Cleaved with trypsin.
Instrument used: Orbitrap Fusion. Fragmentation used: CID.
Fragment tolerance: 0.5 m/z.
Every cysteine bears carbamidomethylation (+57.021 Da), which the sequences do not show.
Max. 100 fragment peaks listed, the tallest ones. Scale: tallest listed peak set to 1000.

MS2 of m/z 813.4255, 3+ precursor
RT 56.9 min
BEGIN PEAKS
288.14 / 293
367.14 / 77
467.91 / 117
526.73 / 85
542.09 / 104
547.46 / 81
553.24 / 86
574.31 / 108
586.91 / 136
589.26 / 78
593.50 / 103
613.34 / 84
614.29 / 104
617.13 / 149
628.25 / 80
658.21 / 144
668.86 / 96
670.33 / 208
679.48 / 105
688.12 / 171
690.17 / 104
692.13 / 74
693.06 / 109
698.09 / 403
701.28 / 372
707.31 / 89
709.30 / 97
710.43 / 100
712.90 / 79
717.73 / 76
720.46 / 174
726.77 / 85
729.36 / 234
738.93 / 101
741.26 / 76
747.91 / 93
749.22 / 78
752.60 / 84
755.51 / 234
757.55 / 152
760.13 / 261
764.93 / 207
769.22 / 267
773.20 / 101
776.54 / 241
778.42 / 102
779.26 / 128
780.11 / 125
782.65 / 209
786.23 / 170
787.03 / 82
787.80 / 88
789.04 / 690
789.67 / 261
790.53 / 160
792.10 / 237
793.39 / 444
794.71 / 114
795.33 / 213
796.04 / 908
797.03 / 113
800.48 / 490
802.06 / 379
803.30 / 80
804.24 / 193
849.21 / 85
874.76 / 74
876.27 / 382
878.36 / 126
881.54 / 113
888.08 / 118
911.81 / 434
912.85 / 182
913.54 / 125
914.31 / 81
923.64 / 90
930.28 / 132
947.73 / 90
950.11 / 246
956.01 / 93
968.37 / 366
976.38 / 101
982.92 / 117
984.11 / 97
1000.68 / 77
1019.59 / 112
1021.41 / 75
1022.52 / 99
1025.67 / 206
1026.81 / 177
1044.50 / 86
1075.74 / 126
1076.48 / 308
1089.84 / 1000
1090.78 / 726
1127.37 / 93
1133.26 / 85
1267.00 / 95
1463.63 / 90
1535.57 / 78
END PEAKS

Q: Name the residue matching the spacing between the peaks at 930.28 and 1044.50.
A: The step is 114.22; asparagine (N) has residue mass 114.04 and matches it.

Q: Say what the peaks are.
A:
288.14	y2 +IR
913.54	y9
698.09	y13^2
876.27	y16^2 +LEN
911.81	y17^2 +A
968.37	y18^2 +I
1025.67	y19^2 +D
1089.84	y21^2 +GA
617.13	b6
930.28	b9 +ALE
1044.50	b10 +N
792.10	b15^2
982.92	b19^2
1076.48	b21^2 +AD
589.26	a6
670.33	y6 or b7-18

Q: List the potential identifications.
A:
1. LM[+15.9949]GADIALENPREVGGEPVADIR - confident, 99%

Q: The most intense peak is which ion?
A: Ion y21^2 is the peak at m/z 1089.84: the last 21 residues (GADIALENPREVGGEPVADIR), charge 2+.

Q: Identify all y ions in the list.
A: y2, y9, y13, y16, y17, y18, y19 and y21.